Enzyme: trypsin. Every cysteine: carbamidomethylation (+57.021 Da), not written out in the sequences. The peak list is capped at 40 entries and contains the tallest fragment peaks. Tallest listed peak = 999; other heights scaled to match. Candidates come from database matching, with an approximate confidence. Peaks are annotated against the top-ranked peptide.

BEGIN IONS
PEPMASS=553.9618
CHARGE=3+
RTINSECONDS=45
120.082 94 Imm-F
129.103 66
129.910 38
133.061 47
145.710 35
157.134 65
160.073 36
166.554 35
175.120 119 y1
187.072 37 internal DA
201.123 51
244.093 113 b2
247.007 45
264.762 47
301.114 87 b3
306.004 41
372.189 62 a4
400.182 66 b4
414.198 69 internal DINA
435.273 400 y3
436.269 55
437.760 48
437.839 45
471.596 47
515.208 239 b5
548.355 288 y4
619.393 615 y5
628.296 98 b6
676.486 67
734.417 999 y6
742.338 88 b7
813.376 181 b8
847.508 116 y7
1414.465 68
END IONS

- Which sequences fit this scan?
  DQGVDINALDALFLR
Posterior probability: 99%

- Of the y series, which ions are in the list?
  y1, y3, y4, y5, y6 and y7.